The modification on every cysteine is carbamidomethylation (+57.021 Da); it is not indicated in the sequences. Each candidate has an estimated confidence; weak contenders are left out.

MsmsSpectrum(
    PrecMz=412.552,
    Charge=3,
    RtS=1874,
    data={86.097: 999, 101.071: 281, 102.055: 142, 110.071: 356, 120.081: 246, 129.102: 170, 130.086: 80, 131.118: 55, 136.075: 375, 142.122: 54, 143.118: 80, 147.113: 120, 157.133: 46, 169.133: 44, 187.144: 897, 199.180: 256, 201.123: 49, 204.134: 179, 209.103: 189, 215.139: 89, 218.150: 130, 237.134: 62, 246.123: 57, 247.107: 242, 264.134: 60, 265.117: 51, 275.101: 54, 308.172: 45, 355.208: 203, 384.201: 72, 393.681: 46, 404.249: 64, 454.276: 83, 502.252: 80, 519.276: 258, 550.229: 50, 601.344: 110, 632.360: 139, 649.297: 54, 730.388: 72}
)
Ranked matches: {"TLQYEFVHAK": "99%"}
Modified residues: none
Theoretical neutral mass: 1234.6346 Da
Bonds covered: 7 of 9
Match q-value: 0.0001
From protein: N-acetyl-alpha-D-glucosaminyl-diphospho-ditrans,octacis-undecaprenol 4-epimerase (gnu, Q8X7P7)
Species: Escherichia coli
Ion assignments:
y1: 147.113
y2: 218.150
y3: 355.208
y4: 454.276
y5: 601.344
y6: 730.388
b2: 215.139
y1-H2O: 129.102
y1-NH3: 130.086
y2-NH3: 201.123
y8-H2O^2: 502.252
a2: 187.144
internal-HA: 209.103
internal-VH: 237.134
internal-VHA: 308.172
internal-FVH: 384.201
imm(L/I): 86.097
imm(Q): 101.071
imm(E): 102.055
imm(H): 110.071
imm(F): 120.081
imm(Y): 136.075

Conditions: This one is from Escherichia coli. The protease here was trypsin. The instrument was Q Exactive, and the fragmentation method was HCD.